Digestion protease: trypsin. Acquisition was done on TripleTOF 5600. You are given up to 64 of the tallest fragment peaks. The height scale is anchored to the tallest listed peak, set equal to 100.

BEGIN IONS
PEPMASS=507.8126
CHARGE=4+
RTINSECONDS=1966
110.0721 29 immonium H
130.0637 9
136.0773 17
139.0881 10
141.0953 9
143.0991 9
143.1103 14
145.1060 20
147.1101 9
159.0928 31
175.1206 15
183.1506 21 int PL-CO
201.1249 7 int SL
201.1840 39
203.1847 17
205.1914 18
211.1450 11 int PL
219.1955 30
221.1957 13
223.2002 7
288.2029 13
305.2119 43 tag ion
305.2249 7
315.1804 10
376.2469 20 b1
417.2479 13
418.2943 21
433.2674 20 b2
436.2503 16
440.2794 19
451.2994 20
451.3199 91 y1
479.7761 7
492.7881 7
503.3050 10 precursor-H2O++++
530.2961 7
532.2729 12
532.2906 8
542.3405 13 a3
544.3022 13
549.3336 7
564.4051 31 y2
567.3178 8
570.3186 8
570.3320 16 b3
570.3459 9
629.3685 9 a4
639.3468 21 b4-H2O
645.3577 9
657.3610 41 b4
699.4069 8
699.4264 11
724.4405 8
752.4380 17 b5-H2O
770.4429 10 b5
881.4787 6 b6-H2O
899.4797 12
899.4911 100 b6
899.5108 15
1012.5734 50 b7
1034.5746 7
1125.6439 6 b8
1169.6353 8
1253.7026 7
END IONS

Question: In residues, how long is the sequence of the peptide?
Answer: 13 amino acid residues.

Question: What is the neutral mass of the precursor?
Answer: The calculation (m/z − 1.00728) × 4 returns 2027.221 Da.

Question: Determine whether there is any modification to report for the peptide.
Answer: Yes, list an iTRAQ 8-plex tag on the N-terminus and an iTRAQ 8-plex tag on K13.

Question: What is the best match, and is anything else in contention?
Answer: [iTRAQ8plex]-AGHSLELIEPLIK[iTRAQ8plex], probability 99%

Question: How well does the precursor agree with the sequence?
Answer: Calc. m/z 507.8133, error -1.3 ppm.